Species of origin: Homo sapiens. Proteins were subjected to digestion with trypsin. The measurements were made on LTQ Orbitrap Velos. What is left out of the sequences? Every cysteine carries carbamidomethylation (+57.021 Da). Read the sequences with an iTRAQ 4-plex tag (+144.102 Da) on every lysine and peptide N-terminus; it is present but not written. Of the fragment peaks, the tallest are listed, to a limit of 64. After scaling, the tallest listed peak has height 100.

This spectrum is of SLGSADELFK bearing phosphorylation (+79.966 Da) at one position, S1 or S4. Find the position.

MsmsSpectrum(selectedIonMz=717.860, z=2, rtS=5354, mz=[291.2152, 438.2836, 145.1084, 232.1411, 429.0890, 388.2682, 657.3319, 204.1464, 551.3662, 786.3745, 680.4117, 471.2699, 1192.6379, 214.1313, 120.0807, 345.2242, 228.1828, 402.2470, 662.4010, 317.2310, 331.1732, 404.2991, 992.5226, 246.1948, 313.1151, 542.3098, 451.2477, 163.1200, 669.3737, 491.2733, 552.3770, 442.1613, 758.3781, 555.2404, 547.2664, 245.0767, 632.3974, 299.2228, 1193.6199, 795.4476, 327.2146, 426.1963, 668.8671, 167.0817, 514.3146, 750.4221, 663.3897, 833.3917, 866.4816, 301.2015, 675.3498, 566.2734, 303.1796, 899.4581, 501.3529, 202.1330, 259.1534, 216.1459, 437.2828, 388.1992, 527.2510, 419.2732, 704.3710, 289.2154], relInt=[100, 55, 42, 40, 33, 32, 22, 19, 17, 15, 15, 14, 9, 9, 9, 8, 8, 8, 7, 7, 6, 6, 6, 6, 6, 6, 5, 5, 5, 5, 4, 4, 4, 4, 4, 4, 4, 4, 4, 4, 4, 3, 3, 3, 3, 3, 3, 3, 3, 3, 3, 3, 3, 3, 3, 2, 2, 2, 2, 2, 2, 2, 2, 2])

The site is S4: SLGS(+79.97)ADELFK. Fits S4, not S1: b1 at 232.1411, b2 at 345.2242 and b3 at 402.2470.

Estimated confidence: 99%
Peak labels:
mz,ion
120.0807,imm F
145.1084,intact tag
204.1464,a1
232.1411,b1
245.0767,int DE
291.2152,y1
317.2310,a2
327.2146,b2-H2O
345.2242,b2
402.2470,b3
438.2836,y2
471.2699,b4-H3PO4
542.3098,b5-H3PO4
551.3662,y3
657.3319,b6-H3PO4
662.4010,y4-H2O
663.3897,y4-NH3
668.8671,precursor-H3PO4++
669.3737,precursor-H3PO4++ isotope
680.4117,y4
786.3745,b7-H3PO4
795.4476,y5
866.4816,y6
899.4581,b8-H3PO4
992.5226,y8-H3PO4